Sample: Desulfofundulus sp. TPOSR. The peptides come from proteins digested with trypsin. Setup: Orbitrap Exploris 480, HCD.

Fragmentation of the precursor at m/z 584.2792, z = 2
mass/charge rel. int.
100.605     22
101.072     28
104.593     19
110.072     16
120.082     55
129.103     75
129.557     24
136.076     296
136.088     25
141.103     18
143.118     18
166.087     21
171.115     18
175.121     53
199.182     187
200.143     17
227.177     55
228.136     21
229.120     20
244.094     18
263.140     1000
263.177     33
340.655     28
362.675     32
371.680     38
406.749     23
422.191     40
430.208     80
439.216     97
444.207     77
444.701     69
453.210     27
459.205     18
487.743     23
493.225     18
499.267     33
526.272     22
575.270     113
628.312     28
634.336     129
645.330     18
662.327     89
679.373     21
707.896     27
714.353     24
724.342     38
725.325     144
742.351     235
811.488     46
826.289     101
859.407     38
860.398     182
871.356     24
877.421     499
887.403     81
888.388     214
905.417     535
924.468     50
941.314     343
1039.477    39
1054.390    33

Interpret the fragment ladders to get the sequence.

The 2+ precursor at m/z 584.2792 corresponds to a neutral mass of 1166.544 Da.

Starting from water plus a proton (19.018), the y series reads from the C-terminus:
y1 166.087: +147.069 = F
y2 263.140: +97.053 = P
y(n) 924.468: +661.328 = an unresolved gap
y(n) 1039.477: +115.009 = D
From the last y ion to the whole peptide (MH+): 128.07 = Q

b fragments, read from the N-terminus, starting with one proton (1.007):
b2 244.094: +243.087 = possibly D + Q, or E + N, or G + W (order not shown)
b(n) 628.312: +384.218 = an unresolved gap
b(n) 742.351: +114.039 = N
b(n) 905.417: +163.066 = Y
Remaining mass between the last b ion and MH+ - H2O: 244.12 = possibly F + P, or L/I + M (order not shown)

Partial sequence: QD{384.218}NYPF.

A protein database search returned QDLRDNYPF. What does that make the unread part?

- LRD: calculated 384.212, observed 384.218
The peptide's calculated mass is 1166.536 Da.

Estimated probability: 0.99
Peak labels:
y1 166.087
y2 263.140
y7 924.468
y8 1039.477
b2 244.094
b5 628.312
b6 742.351
b6²⁺ 371.680
b7 905.417
b7²⁺ 453.210
b6-H2O 724.342
b6-NH3 725.325
b6-H2O²⁺ 362.675
b7-H2O 887.403
b7-NH3 888.388
b7-H2O²⁺ 444.207
b7-NH3²⁺ 444.701
b8-NH3²⁺ 493.225
a1 101.072
a6 714.353
a7 877.421
p-H2O²⁺ 575.270
internal DL 229.120
internal LRDN 499.267
immonium F 120.082
immonium Y 136.076